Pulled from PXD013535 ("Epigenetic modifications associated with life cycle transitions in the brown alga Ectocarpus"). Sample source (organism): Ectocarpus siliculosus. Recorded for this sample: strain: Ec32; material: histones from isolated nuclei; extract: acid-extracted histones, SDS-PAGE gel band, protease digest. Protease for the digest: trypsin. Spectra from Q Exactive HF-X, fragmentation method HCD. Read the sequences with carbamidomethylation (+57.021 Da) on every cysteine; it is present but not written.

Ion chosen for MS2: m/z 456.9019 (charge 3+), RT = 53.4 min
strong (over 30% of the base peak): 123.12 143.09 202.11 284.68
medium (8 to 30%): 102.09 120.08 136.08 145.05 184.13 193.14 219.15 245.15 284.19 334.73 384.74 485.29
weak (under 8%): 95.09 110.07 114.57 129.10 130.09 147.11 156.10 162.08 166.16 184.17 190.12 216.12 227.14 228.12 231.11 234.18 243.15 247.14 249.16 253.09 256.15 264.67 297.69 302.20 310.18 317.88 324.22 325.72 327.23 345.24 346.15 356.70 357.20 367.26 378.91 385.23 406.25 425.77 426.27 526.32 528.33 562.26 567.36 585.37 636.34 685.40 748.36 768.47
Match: QFVFVSVHDYK
Confidence in the match: 90%
Mods: none
Molecular formula: C66H93N15O17
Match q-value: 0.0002
Source protein: NAD(P)-binding domain-containing protein (Esi_0138_0001, D7FJU6)
Location: 156-166
Taxon: Ectocarpus siliculosus
Precursor neutral mass: 1367.684 Da
Residues whose order the peaks leave open: Q1-V5, S6-V7, H8-D9
Fragment assignments:
110.07  immonium H
120.08  immonium F
129.10  y_1-H2O
130.09  y_1-NH3
136.08  immonium Y
147.11  y_1
310.18  y_2
357.20  b_3-H2O
562.26  y_4
748.36  y_6